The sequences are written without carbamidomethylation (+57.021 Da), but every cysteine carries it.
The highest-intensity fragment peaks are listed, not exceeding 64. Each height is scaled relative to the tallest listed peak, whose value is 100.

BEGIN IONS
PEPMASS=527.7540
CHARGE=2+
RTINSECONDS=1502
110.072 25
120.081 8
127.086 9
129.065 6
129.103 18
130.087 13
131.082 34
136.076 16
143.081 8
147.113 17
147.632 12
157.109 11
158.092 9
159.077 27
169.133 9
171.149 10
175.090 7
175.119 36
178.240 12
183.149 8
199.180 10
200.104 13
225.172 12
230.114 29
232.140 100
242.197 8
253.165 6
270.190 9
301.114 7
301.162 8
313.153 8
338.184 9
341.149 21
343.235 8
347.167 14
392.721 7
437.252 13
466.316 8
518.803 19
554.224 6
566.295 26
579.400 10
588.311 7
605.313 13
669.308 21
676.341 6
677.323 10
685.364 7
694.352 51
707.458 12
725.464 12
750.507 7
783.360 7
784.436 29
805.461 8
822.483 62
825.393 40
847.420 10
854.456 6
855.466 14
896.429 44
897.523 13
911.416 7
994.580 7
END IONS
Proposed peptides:
1) SAAMQEVYR 0.99
Chemical formula: C44H71N13O15S; Intensity explained: 35%; Cleavages seen: 7 of 8; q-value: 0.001; Stretches of unproven order: S1-A2
Fragment assignments: a2 at 131.08, Imm-Y at 136.08, y1-H2O at 157.11, y1-NH3 at 158.09, b2 at 159.08, y1 at 175.12, b3 at 230.11, y2 at 338.18, y3 at 437.25, y4 at 566.30, y5-H2O at 676.34, y5-NH3 at 677.32, y5 at 694.35, y6 at 825.39, y7 at 896.43

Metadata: Sampled organism(s): Moorella thermoacetica ATCC 39073. The proteins underwent trypsin digestion. Tandem mass spectra were obtained on Orbitrap Fusion Lumos by means of HCD fragmentation.